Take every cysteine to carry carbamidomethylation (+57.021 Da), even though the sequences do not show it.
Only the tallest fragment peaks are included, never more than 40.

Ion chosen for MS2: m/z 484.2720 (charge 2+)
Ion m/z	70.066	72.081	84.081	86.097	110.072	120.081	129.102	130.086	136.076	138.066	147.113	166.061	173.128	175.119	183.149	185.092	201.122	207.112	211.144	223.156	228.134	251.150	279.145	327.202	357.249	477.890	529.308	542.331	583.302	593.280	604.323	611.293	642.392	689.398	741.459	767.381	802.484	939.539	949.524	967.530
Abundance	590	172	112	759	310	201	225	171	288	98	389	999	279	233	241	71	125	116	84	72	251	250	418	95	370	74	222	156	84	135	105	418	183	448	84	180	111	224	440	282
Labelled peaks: 147.113: y(1), 357.249: y(3), 542.331: y(5), 689.398: y(6), 802.484: y(7), 166.061: b(1), 279.145: b(2), 611.293: b(5), 129.102: y(1)-H2O, 130.086: y(1)-NH3, 593.280: b(5)-H2O, 138.066: a(1), 251.150: a(2), 583.302: a(5), 967.530: p, 183.149: int. PI-CO, 211.144: int. PI, 70.066: imm P, 84.081: imm K-NH3, 86.097: imm L/I, 110.072: imm H, 120.081: imm F
Best candidate: [Formyl]-HLFGQPIK
Confidence in the match: highly likely, 85%
Other contenders: none
Elemental formula: C46H70N12O11
Calculated monoisotopic mass: 966.5287 Da
Error: +0.8 ppm
Intensity explained: 68%
Measured neutral mass: 966.529 Da

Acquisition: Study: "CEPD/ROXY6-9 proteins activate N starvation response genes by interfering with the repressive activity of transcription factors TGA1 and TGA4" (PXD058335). The sample analysed here came from Arabidopsis thaliana. Roots labeled with 150 µM biotin for 1 h; streptavidin bead enrichment of biotinylated proteins, SDS-PAGE in-gel trypsin digest, C18 StageTip cleanup; nanoLC-MS/MS on Q Exactive HF, DDA top10 HCD. Recorded for this sample: strain: Col-0; material: root; treatment: biotin 150 µM, 1 h; extract: streptavidin pull-down of biotinylated proteins. The sample was digested using trypsin. Acquisition was done on Q Exactive HF. These are deconvoluted peaks, so an ion of higher charge, the precursor included, can appear at its 1+ m/z.